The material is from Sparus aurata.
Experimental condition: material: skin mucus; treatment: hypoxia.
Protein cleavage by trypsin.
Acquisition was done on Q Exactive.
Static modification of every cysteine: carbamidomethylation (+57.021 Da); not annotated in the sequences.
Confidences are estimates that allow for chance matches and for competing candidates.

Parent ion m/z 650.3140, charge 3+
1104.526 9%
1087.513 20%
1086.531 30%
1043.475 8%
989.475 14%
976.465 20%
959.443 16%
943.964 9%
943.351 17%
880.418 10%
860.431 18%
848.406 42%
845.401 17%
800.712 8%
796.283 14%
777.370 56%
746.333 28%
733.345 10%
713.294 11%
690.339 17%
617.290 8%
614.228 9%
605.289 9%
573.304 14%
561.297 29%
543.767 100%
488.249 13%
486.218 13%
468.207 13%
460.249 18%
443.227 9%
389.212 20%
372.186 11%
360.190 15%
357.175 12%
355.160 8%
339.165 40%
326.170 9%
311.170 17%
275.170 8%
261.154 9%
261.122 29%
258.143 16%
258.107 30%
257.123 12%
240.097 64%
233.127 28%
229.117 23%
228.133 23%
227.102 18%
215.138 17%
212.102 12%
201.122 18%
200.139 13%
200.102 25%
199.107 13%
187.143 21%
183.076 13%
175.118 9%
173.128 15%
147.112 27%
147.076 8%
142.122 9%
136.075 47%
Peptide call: EQVEPYVQQASETANQK
Chance of being right: 0.99
Runners-up: none found
Matched intensity: 64% | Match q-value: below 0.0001 | Measured neutral mass: 1947.920 Da
Explained peaks: 136.08 (immonium Y), 147.11 (y1), 199.11 (internal EP-CO), 200.10 (internal QA), 200.14 (internal QV-CO), 201.12 (internal VE-CO), 227.10 (internal EP), 228.13 (internal QV), 229.12 (internal VE), 233.13 (internal PY-CO), 240.10 (b2-H2O), 257.12 (internal QQ), 258.11 (b2), 258.14 (y2-NH3), 261.12 (internal PY), 275.17 (y2), 326.17 (internal VEP), 339.17 (b3-H2O), 357.18 (b3), 360.19 (internal PYV), 372.19 (y3-NH3), 389.21 (y3), 443.23 (y4-NH3), 460.25 (y4), 468.21 (b4-H2O), 486.22 (b4), 488.25 (internal PYVQ), 561.30 (y5), 690.34 (y6), 746.33 (b6), 777.37 (y7), 845.40 (b7), 848.41 (y8), 959.44 (y9-NH3), 976.47 (y9), 1104.53 (y10)